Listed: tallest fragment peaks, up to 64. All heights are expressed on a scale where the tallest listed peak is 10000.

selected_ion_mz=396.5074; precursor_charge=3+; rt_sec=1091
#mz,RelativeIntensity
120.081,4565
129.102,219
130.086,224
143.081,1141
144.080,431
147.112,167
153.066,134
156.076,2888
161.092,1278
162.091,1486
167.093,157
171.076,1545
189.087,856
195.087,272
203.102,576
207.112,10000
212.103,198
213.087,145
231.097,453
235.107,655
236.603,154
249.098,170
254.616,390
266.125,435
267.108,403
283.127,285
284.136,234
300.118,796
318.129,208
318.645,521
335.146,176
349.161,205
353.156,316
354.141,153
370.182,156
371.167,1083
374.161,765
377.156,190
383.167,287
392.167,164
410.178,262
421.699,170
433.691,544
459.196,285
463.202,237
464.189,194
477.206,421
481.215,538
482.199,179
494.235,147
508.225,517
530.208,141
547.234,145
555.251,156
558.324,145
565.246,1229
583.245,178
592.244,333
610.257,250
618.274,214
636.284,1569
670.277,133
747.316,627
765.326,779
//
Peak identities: 156.076 = y1, 284.136 = y2, 371.167 = y3, 508.225 = y4, 254.616 = y4 2+, 565.246 = y5, 283.127 = y5 2+, 636.284 = y6, 318.645 = y6 2+, 765.326 = y7, 383.167 = y7 2+, 433.691 = y8 2+, 477.206 = y9 2+, 235.107 = b2, 266.125 = y2-H2O, 267.108 = y2-NH3, 353.156 = y3-H2O, 354.141 = y3-NH3, 547.234 = y5-H2O, 618.274 = y6-H2O, 747.316 = y7-H2O, 374.161 = y7-H2O 2+, 207.112 = a2, 161.092 = internal ST-CO, 167.093 = internal GH-CO, 171.076 = internal ST-H2O, 189.087 = internal ST, 195.087 = internal GH, 203.102 = internal TE-CO, 213.087 = internal TE-H2O, 231.097 = internal TE, 300.118 = internal STE-H2O, 318.129 = internal STE, 410.178 = internal GHSQ, 120.081 = immonium F
Top candidate: SFSTEAGHSQH (prob. 0.99)
Modified residues: none
Chemical formula: C49H70N16O19
Calculated monoisotopic mass: 1186.5003 Da
Error: +0.0 ppm
Matched intensity: 81%
Bond coverage: 9 of 10
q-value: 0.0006
Peptide ends: one end was not made by the enzyme

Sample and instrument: Taxon: Marchantia polymorpha. The proteins were cleaved with trypsin. Fragment spectra were generated by HCD and measured on Orbitrap Exploris 480.